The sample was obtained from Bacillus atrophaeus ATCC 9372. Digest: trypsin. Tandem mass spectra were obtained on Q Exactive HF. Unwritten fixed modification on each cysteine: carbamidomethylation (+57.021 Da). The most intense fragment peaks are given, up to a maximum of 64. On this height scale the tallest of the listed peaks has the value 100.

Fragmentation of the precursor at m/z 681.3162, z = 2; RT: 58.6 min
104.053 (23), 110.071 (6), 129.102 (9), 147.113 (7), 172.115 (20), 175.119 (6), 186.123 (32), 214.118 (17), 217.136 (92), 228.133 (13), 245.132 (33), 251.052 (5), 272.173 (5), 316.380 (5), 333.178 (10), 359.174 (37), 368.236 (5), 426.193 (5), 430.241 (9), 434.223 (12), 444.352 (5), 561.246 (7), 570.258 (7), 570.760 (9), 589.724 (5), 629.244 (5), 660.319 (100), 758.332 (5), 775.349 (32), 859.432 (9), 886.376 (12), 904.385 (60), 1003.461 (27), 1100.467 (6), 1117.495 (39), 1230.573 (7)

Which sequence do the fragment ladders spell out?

In neutral form, the 2+ precursor at m/z 681.3162 has a mass of 1360.618 Da.

The y ions, taken from the C-terminus, build up from water plus a proton (19.018):
y1 147.113: +128.095 = K
y? 333.178: +186.065 = a gap that fits W, or A + D, or E + G (order open)
y? 434.223: +101.045 = T
y? 660.319: +226.096 = a gap that fits E + P (order open)
y? 775.349: +115.030 = D
y? 904.385: +129.036 = E
y? 1003.461: +99.076 = V
y? 1117.495: +114.034 = N
y? 1230.573: +113.078 = L/I
How far from the last y ion to MH+? 131.05 = M

From a start of one proton (1.007), the b ions read from the N-terminal end:
b2 245.132: +244.125 = a gap that fits F + P, or L/I + M (order open)
b3 359.174: +114.042 = N

Putting the steps together: MLNVED[226.096]T[186.065]K. This is not a full sequence. Each L may be isoleucine.

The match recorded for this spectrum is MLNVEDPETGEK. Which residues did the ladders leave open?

PE accounts for the 226.096 gap (calc. 226.095).
GE accounts for the 186.065 gap (calc. 186.064).
Peptide mass: 1360.618 Da (calculated).

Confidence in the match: 0.99
Peak identities:
imm(M)	104.053
y1-H2O	129.102
y1	147.113
internal NV-CO	186.123
internal NV	214.118
a2	217.136
internal LN	228.133
b2	245.132
y3	333.178
b3	359.174
y4	434.223
b5-NH3	570.258
y6	660.319
y7-NH3	758.332
y7	775.349
y8-H2O	886.376
y8	904.385
y9	1003.461
y10-NH3	1100.467
y10	1117.495
y11	1230.573